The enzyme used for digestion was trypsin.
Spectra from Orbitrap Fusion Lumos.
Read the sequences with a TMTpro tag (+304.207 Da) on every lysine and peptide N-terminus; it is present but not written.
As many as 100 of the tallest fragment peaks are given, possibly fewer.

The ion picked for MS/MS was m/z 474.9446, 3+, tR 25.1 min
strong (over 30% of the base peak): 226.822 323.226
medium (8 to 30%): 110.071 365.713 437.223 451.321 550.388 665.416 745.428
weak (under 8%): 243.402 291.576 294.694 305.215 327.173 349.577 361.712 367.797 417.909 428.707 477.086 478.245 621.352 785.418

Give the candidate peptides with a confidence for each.
TTNHDVK (prob. 95%)

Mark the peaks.
y1+ 451.32, y2+ 550.39, b5++ 437.22, imm H 110.07, y3+ 665.42, b6-NH3++ 478.25, b5-NH3++ 428.71, b3+ 621.35, tag ion 305.22

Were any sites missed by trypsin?
It has none.

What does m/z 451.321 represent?
The ion y1+ gives the peak at m/z 451.321; it corresponds to the last residue (K), charge 1+.

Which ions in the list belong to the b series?
b3 and b5.

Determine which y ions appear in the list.
y1, y2 and y3.